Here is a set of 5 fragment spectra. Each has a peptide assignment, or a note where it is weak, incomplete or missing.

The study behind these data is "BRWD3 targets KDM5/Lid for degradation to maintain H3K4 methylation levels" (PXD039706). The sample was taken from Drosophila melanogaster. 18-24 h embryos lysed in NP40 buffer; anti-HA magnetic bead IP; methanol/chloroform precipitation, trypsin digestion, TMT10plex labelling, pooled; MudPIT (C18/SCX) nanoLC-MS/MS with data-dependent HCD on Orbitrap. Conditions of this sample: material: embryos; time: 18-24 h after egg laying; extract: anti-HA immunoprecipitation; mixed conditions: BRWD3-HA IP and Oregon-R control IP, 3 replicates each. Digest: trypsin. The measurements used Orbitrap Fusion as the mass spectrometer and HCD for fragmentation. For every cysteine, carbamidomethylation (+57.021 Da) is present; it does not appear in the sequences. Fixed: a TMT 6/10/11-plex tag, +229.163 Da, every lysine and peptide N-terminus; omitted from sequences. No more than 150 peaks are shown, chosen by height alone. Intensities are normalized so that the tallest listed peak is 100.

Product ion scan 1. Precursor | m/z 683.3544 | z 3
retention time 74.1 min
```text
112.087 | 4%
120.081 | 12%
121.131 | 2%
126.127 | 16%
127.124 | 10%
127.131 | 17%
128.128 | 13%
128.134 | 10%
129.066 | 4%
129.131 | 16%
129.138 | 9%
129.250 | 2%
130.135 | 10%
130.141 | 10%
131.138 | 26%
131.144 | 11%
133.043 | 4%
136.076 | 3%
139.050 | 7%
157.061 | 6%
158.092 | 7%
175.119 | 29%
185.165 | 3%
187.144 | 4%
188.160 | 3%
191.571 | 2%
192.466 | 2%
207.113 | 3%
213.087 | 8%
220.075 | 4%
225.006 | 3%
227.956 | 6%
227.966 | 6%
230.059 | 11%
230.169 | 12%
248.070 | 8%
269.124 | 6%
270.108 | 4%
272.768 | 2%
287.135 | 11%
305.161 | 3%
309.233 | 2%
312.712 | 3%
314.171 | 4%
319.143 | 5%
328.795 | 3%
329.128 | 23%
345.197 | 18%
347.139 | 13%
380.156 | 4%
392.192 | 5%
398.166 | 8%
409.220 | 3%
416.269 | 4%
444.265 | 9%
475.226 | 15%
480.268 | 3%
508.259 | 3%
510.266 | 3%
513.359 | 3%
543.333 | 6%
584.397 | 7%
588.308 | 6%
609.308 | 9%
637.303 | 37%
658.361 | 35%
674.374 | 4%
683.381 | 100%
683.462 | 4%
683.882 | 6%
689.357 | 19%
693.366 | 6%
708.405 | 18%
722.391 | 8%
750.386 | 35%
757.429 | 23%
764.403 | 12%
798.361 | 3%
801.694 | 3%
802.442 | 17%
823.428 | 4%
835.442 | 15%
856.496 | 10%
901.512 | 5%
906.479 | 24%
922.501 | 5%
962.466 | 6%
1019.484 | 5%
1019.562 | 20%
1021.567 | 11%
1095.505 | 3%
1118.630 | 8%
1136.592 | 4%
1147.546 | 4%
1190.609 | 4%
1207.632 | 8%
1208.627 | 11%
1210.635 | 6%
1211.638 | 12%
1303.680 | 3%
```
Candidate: not identified

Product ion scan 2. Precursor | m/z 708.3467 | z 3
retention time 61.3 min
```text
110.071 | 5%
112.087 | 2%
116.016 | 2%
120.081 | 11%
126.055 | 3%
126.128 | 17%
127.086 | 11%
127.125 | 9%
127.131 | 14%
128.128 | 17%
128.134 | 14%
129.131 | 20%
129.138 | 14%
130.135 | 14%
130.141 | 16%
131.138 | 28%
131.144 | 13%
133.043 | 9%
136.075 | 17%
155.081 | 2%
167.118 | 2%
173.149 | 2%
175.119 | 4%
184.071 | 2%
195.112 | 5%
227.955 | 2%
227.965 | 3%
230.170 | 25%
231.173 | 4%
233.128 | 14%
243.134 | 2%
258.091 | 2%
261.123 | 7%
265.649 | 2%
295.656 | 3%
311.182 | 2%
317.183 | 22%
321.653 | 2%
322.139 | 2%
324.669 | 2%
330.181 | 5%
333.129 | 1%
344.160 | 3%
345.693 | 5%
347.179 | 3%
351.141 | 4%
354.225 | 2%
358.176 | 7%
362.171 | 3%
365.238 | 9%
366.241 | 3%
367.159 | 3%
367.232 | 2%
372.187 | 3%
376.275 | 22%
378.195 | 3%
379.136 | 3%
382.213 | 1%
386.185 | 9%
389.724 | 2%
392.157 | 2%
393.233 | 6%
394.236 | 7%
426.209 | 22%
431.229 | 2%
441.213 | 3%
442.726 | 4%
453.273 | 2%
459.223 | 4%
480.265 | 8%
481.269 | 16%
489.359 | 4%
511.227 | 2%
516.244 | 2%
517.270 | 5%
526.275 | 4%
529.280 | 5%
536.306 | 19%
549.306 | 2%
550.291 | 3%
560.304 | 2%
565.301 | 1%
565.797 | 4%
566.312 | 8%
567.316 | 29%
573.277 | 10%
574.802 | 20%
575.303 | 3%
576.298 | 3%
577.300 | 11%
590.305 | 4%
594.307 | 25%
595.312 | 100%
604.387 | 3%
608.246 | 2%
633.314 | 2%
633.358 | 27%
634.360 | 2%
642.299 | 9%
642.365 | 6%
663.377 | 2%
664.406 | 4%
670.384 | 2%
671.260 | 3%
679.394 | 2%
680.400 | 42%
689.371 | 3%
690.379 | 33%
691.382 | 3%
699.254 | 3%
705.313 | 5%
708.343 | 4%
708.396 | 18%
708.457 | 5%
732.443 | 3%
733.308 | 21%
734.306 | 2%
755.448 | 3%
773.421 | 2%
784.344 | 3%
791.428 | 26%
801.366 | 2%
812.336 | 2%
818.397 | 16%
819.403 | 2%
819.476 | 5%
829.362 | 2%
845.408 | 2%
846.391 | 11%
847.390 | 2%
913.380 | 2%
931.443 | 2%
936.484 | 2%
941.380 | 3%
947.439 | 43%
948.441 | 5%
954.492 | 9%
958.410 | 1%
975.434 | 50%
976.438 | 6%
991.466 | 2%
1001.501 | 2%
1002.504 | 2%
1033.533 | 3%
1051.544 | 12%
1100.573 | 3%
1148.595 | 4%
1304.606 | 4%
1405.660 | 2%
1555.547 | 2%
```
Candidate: none found

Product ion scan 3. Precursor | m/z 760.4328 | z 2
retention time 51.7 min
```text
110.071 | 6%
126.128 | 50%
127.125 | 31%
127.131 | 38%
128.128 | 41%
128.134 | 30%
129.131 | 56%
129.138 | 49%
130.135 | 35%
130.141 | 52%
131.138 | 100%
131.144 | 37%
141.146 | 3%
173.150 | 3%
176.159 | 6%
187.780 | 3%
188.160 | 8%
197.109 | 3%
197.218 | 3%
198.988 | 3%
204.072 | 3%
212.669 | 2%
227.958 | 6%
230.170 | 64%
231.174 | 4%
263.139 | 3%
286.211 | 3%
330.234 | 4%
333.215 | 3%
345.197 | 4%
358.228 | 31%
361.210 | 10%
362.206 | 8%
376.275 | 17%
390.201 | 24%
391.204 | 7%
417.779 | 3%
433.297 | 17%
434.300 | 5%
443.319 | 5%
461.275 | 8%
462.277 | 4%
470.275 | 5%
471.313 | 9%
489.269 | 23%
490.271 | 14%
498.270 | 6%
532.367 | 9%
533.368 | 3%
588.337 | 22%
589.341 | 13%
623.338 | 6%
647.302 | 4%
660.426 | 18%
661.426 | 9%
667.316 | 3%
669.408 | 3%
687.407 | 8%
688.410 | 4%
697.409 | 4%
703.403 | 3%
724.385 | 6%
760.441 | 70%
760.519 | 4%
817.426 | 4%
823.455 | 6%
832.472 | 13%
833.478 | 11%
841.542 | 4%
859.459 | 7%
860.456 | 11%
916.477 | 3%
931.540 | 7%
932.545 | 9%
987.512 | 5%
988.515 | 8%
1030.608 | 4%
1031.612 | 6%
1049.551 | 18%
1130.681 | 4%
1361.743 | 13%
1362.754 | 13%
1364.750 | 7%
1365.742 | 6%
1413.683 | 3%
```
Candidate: QIPEVTCSK
Confidence in the match: fairly high
Close rivals: none found
Assigned peaks: reporter ion at 126.128, reporter ion at 127.125, reporter ion at 127.131, reporter ion at 128.128, reporter ion at 128.134, reporter ion at 129.131, reporter ion at 129.138, reporter ion at 130.135, reporter ion at 130.141, reporter ion at 131.138, reporter ion at 131.144, intact tag at 230.170, intact tag M+1 at 231.174, a1 at 330.234, b1 at 358.228, y1 at 376.275, a2 at 443.319, b2 at 471.313, y3 at 623.338, a4 at 669.408, b4 at 697.409, y4 at 724.385, y5 at 823.455, y7 at 1049.551

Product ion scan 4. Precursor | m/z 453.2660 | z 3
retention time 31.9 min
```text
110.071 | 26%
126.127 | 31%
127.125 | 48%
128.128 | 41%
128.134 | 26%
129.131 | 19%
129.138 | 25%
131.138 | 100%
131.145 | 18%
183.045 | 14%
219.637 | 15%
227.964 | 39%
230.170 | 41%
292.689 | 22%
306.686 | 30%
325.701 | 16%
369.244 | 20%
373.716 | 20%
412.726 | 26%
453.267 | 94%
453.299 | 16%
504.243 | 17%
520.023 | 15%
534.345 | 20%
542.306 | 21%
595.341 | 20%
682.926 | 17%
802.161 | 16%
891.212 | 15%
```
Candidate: RPEPDSAK
Confidence in the match: low
Close rivals: none found
Assigned peaks: reporter ion at 126.127, reporter ion at 127.125, reporter ion at 128.128, reporter ion at 128.134, reporter ion at 129.131, reporter ion at 129.138, reporter ion at 131.138, reporter ion at 131.145, intact tag at 230.170, b3++ at 306.686, y5++ at 373.716, b5++ at 412.726, precursor+++ at 453.267, y3 at 534.345, b3-NH3 at 595.341

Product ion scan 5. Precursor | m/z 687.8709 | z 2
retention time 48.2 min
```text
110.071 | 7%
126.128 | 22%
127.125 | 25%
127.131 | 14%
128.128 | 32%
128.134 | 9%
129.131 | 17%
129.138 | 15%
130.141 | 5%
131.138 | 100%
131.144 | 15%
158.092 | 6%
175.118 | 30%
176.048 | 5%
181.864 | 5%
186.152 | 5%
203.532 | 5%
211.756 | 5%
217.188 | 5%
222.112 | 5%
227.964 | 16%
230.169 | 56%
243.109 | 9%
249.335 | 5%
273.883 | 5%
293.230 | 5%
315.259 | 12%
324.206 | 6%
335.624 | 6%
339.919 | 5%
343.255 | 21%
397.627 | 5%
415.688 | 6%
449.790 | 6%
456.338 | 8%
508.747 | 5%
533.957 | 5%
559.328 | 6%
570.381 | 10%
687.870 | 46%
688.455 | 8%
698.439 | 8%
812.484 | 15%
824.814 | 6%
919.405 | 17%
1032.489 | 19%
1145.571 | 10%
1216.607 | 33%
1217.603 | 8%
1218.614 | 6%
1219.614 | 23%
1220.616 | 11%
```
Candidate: LINQNMQER
Confidence in the match: fairly high
Close rivals: none found
Assigned peaks: reporter ion at 126.128, reporter ion at 127.125, reporter ion at 127.131, reporter ion at 128.128, reporter ion at 128.134, reporter ion at 129.131, reporter ion at 129.138, reporter ion at 130.141, reporter ion at 131.138, reporter ion at 131.144, y1-NH3 at 158.092, y1 at 175.118, intact tag at 230.169, a1 at 315.259, b1 at 343.255, b2 at 456.338, b3 at 570.381, precursor++ at 687.870, b4 at 698.439, b5 at 812.484, y7 at 919.405, y8 at 1032.489